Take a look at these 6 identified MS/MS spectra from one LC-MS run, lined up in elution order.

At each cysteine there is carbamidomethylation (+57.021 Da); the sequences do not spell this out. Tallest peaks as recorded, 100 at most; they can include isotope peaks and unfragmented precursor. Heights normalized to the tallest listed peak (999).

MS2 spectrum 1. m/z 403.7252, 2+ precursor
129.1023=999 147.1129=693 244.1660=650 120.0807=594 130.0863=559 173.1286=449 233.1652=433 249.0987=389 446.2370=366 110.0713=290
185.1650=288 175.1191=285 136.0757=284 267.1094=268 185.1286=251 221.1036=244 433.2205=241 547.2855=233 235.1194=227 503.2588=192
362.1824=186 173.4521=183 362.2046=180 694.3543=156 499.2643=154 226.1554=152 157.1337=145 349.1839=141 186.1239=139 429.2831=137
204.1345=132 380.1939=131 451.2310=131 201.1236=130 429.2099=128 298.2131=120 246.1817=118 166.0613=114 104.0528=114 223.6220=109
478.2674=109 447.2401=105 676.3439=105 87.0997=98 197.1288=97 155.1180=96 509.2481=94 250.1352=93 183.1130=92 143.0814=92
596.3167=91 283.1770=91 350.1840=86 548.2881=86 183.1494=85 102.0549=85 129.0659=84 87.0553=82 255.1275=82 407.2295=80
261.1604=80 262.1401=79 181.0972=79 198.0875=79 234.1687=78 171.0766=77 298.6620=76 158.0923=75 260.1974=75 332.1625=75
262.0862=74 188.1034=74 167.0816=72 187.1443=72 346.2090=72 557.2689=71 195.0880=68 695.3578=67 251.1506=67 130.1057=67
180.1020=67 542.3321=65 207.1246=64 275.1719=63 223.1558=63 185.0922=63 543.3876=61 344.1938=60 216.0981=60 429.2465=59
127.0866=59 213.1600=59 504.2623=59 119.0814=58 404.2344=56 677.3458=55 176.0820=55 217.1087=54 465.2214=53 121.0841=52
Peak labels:
| m/z | ion |
|---|---|
| 147.1129 | y1 +K |
| 204.1345 | y2 +G |
| 275.1719 | y3 +A |
| 346.2090 | y4 +A |
| 201.1236 | b2 +SI |
| 129.1023 | y1-H2O |
| 130.0863 | y1-NH3 |
| 186.1239 | y2-H2O |
| 429.2465 | y5-CH4SO |
| 542.3321 | y6-CH4SO |
| 183.1130 | b2-H2O |
| 173.1286 | a2 |
| 104.0528 | M immonium |
| 130.1057 | y1-H2O iso1 |
Candidates:
#1 SIIM[Oxidation]AAGK: strong, 90%
#2 NTIAYPK: very weak, 10%
From protein: Bifunctional protein GlmU (glmU, Q8RHM3)
Order not shown by the fragments: S1-I2, I3-M4

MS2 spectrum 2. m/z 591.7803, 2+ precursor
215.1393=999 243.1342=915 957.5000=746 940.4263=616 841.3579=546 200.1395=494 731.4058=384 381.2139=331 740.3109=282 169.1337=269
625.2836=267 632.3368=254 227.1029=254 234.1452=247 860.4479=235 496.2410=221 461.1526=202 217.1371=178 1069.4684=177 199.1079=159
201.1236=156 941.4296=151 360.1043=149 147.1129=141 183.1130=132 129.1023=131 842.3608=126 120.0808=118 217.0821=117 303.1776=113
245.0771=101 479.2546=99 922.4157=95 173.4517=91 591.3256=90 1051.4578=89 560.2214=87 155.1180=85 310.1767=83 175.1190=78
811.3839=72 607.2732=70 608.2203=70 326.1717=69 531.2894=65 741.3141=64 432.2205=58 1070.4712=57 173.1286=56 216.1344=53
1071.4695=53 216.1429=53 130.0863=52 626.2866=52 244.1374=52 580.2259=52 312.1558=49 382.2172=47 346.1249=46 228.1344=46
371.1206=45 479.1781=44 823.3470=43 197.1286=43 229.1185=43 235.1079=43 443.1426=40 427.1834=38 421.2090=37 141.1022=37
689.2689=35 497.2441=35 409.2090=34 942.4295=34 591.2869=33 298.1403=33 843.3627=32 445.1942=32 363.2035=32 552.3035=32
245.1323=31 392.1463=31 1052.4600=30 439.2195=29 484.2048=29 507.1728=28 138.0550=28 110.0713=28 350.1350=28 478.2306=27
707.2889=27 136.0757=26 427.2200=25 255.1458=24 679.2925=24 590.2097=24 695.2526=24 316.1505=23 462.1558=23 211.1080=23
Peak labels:
| m/z | ion |
|---|---|
| 147.1129 | y1 +K |
| 234.1452 | y2 +S |
| 381.2139 | y3 +F |
| 496.2410 | y4 +D |
| 625.2836 | y5 +E |
| 740.3109 | y6 +D |
| 841.3579 | y7 +T |
| 940.4263 | y8 +V |
| 1069.4684 | y9 +E |
| 243.1342 | b2 +IE |
| 129.1023 | y1-H2O |
| 130.0863 | y1-NH3 |
| 216.1344 | y2-H2O |
| 363.2035 | y3-H2O |
| 478.2306 | y4-H2O |
| 607.2732 | y5-H2O |
| 823.3470 | y7-H2O |
| 922.4157 | y8-H2O |
| 1051.4578 | y9-H2O |
| 215.1393 | a2 |
| 173.1286 | int. VT-CO |
| 183.1130 | int. VT-H2O |
| 201.1236 | int. VT |
| 211.1080 | int. EV-H2O |
| 217.0821 | int. TD |
| 229.1185 | int. EV |
| 235.1079 | int. FS |
| 245.0771 | int. DE |
| 298.1403 | int. VTD-H2O |
| 316.1505 | int. VTD |
| 346.1249 | int. TDE |
| 350.1350 | int. DFS |
| 360.1043 | int. DED |
| 392.1463 | int. EDF |
| 445.1942 | int. EVTD |
| 461.1526 | int. TDED |
| 479.1781 | int. EDFS |
| 507.1728 | int. DEDF |
| 120.0808 | F immonium |
| 216.1429 | a2 iso1 |
| 244.1374 | b2 iso1 |
| 382.2172 | y3 iso1 |
| 462.1558 | int. TDED iso1 |
| 497.2441 | y4 iso1 |
| 626.2866 | y5 iso1 |
| 741.3141 | y6 iso1 |
| 842.3608 | y7 iso1 |
| 843.3627 | y7 iso2 |
| 941.4296 | y8 iso1 |
| 942.4295 | y8 iso2 |
| 1052.4600 | y9-H2O iso1 |
| 1070.4712 | y9 iso1 |
Candidates:
#1 IEVTDEDFSK: very strong, 99%
From protein: Tyrosine--tRNA ligase (tyrS, Q8RH57)
Order not shown by the fragments: none
Another precursor seems to contribute: LMEGSDLEYK, 2+, precursor 592.78. Ions: b2 245.1323, y2 310.1767, y3 439.2195, y4 552.3035, y7 811.3839, y9 1071.4695

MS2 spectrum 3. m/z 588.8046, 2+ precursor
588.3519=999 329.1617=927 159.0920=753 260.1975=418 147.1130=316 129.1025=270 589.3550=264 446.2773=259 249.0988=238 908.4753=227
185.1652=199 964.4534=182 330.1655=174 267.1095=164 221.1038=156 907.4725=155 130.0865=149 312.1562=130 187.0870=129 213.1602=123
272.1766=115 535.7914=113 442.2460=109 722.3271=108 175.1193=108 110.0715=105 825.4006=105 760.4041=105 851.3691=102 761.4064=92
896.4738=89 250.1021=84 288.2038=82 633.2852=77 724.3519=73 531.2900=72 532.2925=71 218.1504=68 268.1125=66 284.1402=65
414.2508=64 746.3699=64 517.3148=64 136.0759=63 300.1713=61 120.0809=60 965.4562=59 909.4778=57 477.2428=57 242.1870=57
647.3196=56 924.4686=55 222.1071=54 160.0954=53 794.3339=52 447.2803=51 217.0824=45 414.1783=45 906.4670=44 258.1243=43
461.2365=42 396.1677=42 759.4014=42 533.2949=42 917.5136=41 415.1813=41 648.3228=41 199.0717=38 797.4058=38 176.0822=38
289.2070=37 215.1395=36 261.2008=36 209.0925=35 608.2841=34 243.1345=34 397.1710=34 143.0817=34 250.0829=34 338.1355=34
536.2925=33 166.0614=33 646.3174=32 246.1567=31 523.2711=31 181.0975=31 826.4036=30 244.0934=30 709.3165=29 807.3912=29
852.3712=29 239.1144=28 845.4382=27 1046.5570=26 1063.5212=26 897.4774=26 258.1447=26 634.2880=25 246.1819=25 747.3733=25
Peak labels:
| m/z | ion |
|---|---|
| 175.1193 | y1 +R |
| 246.1567 | y2 +A |
| 477.2428 | y5 +SSG |
| 608.2841 | y6 +M |
| 722.3271 | y7 +N |
| 851.3691 | y8 +E |
| 964.4534 | y9 +L |
| 1063.5212 | y10 +V |
| 213.1602 | b2 +IV |
| 185.1652 | a2 |
| 852.3712 | y8 iso1 |
| 965.4562 | y9 iso1 |
Candidates:
#1 IVLENMSSGAR: strong, 90%
From protein: Ethanolamine utilization protein EutA (eutA, D5RF39)
Order not shown by the fragments: S7-G9

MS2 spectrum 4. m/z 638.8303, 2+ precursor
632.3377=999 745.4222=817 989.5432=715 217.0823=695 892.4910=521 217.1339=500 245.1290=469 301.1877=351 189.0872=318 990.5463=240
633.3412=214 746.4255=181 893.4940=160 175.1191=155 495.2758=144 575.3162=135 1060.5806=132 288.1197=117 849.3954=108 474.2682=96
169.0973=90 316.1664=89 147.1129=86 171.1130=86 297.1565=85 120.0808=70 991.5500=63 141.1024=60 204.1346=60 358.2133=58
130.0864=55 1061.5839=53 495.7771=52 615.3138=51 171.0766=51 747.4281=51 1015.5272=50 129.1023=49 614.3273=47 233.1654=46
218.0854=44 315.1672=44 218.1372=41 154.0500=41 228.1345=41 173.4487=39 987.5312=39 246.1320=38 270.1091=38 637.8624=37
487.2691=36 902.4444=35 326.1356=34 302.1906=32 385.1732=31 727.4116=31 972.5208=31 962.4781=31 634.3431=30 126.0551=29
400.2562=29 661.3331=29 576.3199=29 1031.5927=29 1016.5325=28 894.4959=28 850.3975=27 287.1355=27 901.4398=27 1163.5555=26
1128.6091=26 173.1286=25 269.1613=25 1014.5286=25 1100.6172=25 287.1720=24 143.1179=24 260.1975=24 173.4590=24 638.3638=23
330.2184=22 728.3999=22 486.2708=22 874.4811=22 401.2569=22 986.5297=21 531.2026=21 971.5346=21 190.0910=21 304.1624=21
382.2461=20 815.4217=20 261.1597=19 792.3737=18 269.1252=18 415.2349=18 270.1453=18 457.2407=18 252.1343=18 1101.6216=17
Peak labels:
| m/z | ion |
|---|---|
| 175.1191 | y1 +R |
| 304.1624 | y2 +E |
| 474.2682 | y4 +GL |
| 575.3162 | y5 +T |
| 632.3377 | y6 +G |
| 745.4222 | y7 +I |
| 892.4910 | y8 +F |
| 989.5432 | y9 +P |
| 495.2758 | y9^2+ |
| 1060.5806 | y10 +A |
| 217.0823 | b2 +SE |
| 288.1197 | b3 +A |
| 385.1732 | b4 +P |
| 287.1355 | y2-NH3 |
| 457.2407 | y4-NH3 |
| 614.3273 | y6-H2O |
| 615.3138 | y6-NH3 |
| 727.4116 | y7-H2O |
| 728.3999 | y7-NH3 |
| 874.4811 | y8-H2O |
| 971.5346 | y9-H2O |
| 972.5208 | y9-NH3 |
| 486.2708 | y9-H2O^2+ |
| 270.1091 | b3-H2O |
| 189.0872 | a2 |
| 141.1024 | int. AP-CO |
| 143.1179 | int. IG-CO |
| 169.0973 | int. AP |
| 171.1130 | int. IG |
| 217.1339 | int. PF-CO |
| 233.1654 | int. FI-CO |
| 245.1290 | int. PF |
| 261.1597 | int. FI |
| 316.1664 | int. APF |
| 358.2133 | int. PFI |
| 415.2349 | int. PFIG |
| 120.0808 | F immonium |
| 190.0910 | a2 iso1 |
| 218.0854 | b2 iso1 |
| 218.1372 | int. PF-CO iso1 |
| 246.1320 | int. PF iso1 |
| 495.7771 | y9^2+ iso1 |
| 576.3199 | y5 iso1 |
| 633.3412 | y6 iso1 |
| 634.3431 | y6 iso2 |
| 746.4255 | y7 iso1 |
| 747.4281 | y7 iso2 |
| 893.4940 | y8 iso1 |
| 894.4959 | y8 iso2 |
| 990.5463 | y9 iso1 |
| 991.5500 | y9 iso2 |
| 1061.5839 | y10 iso1 |
Candidates:
#1 SEAPFIGTGLER: very strong, 99%
From protein: DNA-directed RNA polymerase subunit beta (rpoB, Q8RHI6)
Order not shown by the fragments: S1-E2, G9-L10

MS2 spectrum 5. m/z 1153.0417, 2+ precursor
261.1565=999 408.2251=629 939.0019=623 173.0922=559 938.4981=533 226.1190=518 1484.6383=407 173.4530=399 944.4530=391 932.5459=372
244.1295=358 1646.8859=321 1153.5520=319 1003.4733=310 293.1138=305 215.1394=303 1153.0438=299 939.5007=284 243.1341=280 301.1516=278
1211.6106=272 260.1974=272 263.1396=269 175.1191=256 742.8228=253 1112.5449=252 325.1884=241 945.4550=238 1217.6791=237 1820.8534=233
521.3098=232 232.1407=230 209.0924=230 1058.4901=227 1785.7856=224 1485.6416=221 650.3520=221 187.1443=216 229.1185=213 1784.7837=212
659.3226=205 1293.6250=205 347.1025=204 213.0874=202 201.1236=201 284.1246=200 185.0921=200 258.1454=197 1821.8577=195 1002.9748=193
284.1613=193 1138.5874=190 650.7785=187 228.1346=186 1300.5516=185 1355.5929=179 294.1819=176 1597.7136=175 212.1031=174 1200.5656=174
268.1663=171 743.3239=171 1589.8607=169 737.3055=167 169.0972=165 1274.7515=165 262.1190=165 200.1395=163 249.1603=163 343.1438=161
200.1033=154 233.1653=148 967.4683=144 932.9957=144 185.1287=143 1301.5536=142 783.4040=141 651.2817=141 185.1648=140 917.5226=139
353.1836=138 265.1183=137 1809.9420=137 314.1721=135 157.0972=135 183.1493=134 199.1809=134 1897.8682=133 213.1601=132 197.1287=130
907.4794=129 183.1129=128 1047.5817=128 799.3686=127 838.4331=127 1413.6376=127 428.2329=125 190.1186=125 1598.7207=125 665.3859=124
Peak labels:
| m/z | ion |
|---|---|
| 261.1565 | y2 +NK |
| 408.2251 | y3 +F |
| 521.3098 | y4 +L |
| 650.3520 | y5 +E |
| 1820.8534 | y14 |
| 1002.9748 | y16^2+ +PS |
| 173.0922 | b2 +TA |
| 301.1516 | b3 +Q |
| 1200.5656 | b11 |
| 1784.7837 | b15 |
| 1897.8682 | b16 +L |
| 244.1295 | y2-NH3 |
| 1058.4901 | y17-NH3^2+ |
| 284.1246 | b3-NH3 |
| 1153.0438 | p^2+ |
| 353.1836 | int. PSPA |
| 1003.4733 | y16^2+ iso1 |
| 1153.5520 | p^2+ iso1 |
| 1785.7856 | b15 iso1 |
| 1821.8577 | y14 iso1 |
Candidates:
#1 TAQPSPAEFRDYYEELFNK: strong, 90%
From protein: DAK2 domain fusion protein YloV (degV, D5REZ9)
Order not shown by the fragments: T1-A2, P4-S5, P6-D11, Y12-E14, N18-K19

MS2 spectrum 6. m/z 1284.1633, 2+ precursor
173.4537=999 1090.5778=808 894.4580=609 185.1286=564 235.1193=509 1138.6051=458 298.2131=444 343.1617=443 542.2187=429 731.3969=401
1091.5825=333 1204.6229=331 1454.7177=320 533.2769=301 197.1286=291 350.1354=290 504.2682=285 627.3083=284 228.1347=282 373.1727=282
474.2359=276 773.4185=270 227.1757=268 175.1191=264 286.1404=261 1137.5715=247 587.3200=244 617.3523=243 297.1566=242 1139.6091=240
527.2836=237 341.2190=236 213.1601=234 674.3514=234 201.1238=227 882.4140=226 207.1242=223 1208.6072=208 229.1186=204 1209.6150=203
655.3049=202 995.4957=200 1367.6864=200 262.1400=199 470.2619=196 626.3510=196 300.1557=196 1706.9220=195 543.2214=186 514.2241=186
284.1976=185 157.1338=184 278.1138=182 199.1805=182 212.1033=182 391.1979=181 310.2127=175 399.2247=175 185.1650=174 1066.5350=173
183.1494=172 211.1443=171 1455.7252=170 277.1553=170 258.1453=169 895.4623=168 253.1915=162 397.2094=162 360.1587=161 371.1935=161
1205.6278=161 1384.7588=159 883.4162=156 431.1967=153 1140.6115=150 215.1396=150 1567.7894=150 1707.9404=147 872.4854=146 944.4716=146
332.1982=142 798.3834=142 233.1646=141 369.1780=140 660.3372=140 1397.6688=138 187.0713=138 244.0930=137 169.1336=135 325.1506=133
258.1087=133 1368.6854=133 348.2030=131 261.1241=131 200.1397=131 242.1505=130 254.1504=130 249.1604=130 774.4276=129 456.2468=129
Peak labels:
| m/z | ion |
|---|---|
| 262.1400 | y2 +DK |
| 504.2682 | y4 +LE |
| 617.3523 | y5 +L |
| 731.3969 | y6 +N |
| 894.4580 | y7 +Y |
| 1090.5778 | y9 +PV |
| 1204.6229 | y10 +N |
| 1367.6864 | y11 +Y |
| 1454.7177 | y12 +S |
| 1567.7894 | y13 +L |
| 185.1286 | b2 +LA |
| 298.2131 | b3 +I |
| 373.1727 | y3-H2O |
| 157.1338 | a2 |
| 242.1505 | int. GAL |
| 284.1976 | int. AIV |
| 286.1404 | int. VGE |
| 341.2190 | int. NLL |
| 391.1979 | int. YNL |
| 399.2247 | int. IVGE |
| 470.2619 | int. NLLE |
| 474.2359 | int. YNPV |
| 587.3200 | int. PVYNL |
| 895.4623 | y7 iso1 |
| 1091.5825 | y9 iso1 |
| 1205.6278 | y10 iso1 |
| 1368.6854 | y11 iso1 |
| 1455.7252 | y12 iso1 |
Candidates:
#1 LAIVGETGMGALSYNPVYNLLEDK: very strong, 99%
From protein: HipA domain protein (HMPREF0397_1250, D5RDG5)
Order not shown by the fragments: L1-A2, V4-A11, P16-V17, L21-E22, D23-K24

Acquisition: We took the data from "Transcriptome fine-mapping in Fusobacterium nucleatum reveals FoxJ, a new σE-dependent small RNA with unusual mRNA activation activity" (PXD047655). The sample was obtained from Fusobacterium nucleatum subsp. nucleatum ATCC 23726. The protease used was trypsin. The spectra come from Orbitrap Fusion, and fragmentation was by HCD.